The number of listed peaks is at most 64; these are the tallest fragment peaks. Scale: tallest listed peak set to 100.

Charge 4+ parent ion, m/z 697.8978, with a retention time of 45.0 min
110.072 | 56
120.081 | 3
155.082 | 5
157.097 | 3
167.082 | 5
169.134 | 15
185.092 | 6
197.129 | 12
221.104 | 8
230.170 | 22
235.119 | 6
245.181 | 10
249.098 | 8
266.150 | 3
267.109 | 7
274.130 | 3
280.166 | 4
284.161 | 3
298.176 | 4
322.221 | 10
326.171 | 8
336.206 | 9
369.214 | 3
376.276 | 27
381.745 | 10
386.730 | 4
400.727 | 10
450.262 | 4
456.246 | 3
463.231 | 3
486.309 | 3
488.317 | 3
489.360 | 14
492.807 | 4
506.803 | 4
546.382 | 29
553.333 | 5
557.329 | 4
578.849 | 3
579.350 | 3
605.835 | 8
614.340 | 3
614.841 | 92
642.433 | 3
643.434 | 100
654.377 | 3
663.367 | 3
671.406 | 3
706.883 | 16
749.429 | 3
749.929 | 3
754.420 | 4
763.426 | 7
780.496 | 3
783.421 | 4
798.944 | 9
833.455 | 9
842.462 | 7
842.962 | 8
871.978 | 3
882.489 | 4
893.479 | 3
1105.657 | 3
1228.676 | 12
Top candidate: (+229.16)-LGRDEVLTDPSLASPVEHPGLK(+229.16)
Estimated confidence: 0.99
Other candidates: none found
Modifications: a TMT 6/10/11-plex tag on the N-terminus and a TMT 6/10/11-plex tag on K22; Formula: C118[13C]8H208N30[15N]2O38; Theoretical neutral mass: 2787.5536 Da; Error: +3.0 ppm; Share of listed intensity explained: 91%; Cleavages seen: 16 of 21; From protein: Cardiomyopathy-associated protein 5 (Cmya5, Q70KF4); Protein's organism: Mus musculus; Measured neutral mass: 2787.562 Da
Fragment matches: 110.072: imm H, 155.082: int PG, 157.097: int PS-CO, 167.082: int PS-H2O, 169.134: int PV-CO, 185.092: int PS, 197.129: int PV, 230.170: tag ion, 235.119: int HP, 245.181: y2++, 249.098: int EH-H2O, 266.150: int SPV-H2O, 267.109: int EH, 280.166: int PSL-H2O, 284.161: int SPV, 298.176: int PSL, 322.221: y4++, 326.171: int PVE, 336.206: b4++, 369.214: int PSLA, 376.276: y1, 400.727: b5++, 450.262: b6++, 456.246: int PSLAS, 463.231: int PVEH, 489.360: y2, 506.803: b7++, 546.382: y3, 553.333: y8++, 557.329: b8++, 605.835: b9-H2O++, 614.841: b9++, 643.434: y4, 654.377: b4-NH3, 663.367: b10++, 671.406: b4, 706.883: b11++, 754.420: b12-H2O++, 763.426: b12++, 780.496: y5, 783.421: b5-NH3, 798.944: b13++, 833.455: b14-H2O++, 842.462: b14++, 842.962: b14++ 13C, 882.489: b6-NH3, 1105.657: y8, 1228.676: b9

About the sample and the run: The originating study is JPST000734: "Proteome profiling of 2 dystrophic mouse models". The sample under study is from Mus musculus. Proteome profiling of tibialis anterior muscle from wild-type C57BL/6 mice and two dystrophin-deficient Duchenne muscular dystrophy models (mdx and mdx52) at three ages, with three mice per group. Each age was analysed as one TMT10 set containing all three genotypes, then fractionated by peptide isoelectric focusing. Proteolysis: trypsin. The mass spectrometer used was Q Exactive, with HCD as the fragmentation method.